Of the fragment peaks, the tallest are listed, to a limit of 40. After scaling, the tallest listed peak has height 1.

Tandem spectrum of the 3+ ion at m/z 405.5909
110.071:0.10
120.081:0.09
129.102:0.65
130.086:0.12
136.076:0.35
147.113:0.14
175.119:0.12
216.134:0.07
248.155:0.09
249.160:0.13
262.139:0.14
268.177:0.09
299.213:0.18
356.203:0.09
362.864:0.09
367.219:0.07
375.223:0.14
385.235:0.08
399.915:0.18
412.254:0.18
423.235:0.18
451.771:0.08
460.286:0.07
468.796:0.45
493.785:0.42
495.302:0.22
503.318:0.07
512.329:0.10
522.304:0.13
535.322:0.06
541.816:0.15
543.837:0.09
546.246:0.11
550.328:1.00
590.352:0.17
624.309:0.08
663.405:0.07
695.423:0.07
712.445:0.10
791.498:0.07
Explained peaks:
y1	147.11
y2	262.14
y3	375.22
y4	503.32
y5	590.35
y9²⁺	543.84
b4	512.33
b6	712.45
y1-H2O	129.10
y1-NH3	130.09
y9-NH3²⁺	535.32
b2-NH3	268.18
b4-NH3	495.30
b4-NH3²⁺	248.16
b6-NH3	695.42
precursor-NH3³⁺	399.92
Leading candidate: KRINLSKIDK (prob. 99%)
Formula: C53H99N17O15
Theoretical neutral mass: 1213.7507 Da
Intensity explained: 36%
Bond coverage: 7 of 9
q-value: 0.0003
Residues the ladder does not order: R2-N4

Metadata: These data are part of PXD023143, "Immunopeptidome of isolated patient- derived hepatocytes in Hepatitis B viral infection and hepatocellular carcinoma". Sample organism: Homo sapiens. Recorded for this sample: extract: HLA-I bound peptides (immunoprecipitation). Digestion protocol: none (no protease). MS instrument: Orbitrap Fusion Lumos | fragmentation: HCD.